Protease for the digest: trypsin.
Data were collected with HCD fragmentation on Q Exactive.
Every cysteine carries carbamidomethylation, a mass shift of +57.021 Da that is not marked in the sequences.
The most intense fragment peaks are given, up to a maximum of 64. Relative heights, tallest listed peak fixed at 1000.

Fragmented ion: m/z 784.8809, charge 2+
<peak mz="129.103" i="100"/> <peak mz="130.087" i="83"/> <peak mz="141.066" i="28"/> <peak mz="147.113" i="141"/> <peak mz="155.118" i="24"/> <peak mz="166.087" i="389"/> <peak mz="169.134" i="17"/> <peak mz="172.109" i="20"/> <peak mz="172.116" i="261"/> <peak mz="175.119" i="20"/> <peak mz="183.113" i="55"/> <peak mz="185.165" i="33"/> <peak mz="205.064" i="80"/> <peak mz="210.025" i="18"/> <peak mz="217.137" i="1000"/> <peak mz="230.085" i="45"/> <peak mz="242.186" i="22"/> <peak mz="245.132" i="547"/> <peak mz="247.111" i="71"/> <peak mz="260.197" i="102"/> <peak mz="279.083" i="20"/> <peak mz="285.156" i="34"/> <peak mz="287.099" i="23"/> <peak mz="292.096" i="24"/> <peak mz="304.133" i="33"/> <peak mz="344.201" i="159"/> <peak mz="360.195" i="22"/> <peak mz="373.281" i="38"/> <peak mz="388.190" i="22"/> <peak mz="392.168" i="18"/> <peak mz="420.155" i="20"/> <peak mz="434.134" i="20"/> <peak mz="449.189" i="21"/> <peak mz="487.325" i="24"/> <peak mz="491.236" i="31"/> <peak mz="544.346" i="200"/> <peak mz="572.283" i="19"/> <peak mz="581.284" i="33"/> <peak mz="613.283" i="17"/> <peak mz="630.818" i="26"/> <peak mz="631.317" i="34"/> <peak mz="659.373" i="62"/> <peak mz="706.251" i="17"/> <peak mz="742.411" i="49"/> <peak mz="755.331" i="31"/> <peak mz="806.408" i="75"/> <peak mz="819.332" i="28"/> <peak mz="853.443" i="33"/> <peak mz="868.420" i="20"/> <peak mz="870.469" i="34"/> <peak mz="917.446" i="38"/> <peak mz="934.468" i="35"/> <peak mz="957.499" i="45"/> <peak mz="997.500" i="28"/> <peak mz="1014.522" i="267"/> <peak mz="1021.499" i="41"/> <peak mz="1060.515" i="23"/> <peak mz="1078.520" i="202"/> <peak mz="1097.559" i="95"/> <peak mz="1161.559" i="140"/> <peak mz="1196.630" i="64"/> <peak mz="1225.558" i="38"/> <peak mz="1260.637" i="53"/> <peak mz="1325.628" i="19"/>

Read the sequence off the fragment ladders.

The precursor's neutral mass is 1567.747 Da, given m/z 784.8809 and charge 2+.

y ions in order from the C-terminus, measured from water plus a proton (19.018):
y1 147.113: +128.095 = K
y2 260.197: +113.084 = L/I
y3 373.281: +113.084 = L/I
y4 487.325: +114.044 = N
y5 544.346: +57.021 = G
y6 659.373: +115.027 = D
y7 806.408: +147.035 = M(+15.99)
y8 934.468: +128.060 = Q
y9 1021.499: +87.031 = S
y10 1078.520: +57.021 = G
y11 1225.558: +147.038 = M(+15.99)
End of the y ladder to MH+: 343.20 = a gap that this step does not resolve

b ions in order from the N-terminus, measured from a proton (1.007):
b2 245.132: +244.125 = tentatively F + P, or L/I + M, order unknown
b3 344.201: +99.069 = V
b4 491.236: +147.035 = M(+15.99)

Putting the steps together: (244.125 Da)VM(+15.99)GSQM(+15.99)DGNLLK. This is not a full sequence. I and L are not distinguished.

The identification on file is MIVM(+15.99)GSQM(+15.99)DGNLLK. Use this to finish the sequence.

MI accounts for the 244.125 gap (calc. 244.125).
Its calculated mass is 1567.741 Da, and the precursor gives 1567.747.

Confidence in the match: 99%
Fragment ions:
y1	147.113
y2	260.197
y3	373.281
y4	487.325
y5	544.346
y6	659.373
y7	806.408
y8	934.468
y9	1021.499
y10	1078.520
y11	1225.558
y11^2	613.283
b2	245.132
b3	344.201
b4	491.236
y1-H2O	129.103
y1-NH3	130.087
y2-H2O	242.186
y7-CH4SO	742.411
y8-CH4SO	870.469
y8-NH3	917.446
y9-CH4SO	957.499
y10-CH4SO	1014.522
y10-H2O	1060.515
y11-CH4SO	1161.559
y11-CH4SO^2	581.284
a2	217.137
internal-M(+15.99)G	205.064
internal-VM(+15.99)	247.111
internal-GNL	285.156
internal-DGN	287.099
internal-M(+15.99)GS	292.096
internal-VM(+15.99)G	304.133
internal-IVM(+15.99)	360.195
internal-M(+15.99)GSQ	420.155
internal-M(+15.99)DGN	434.134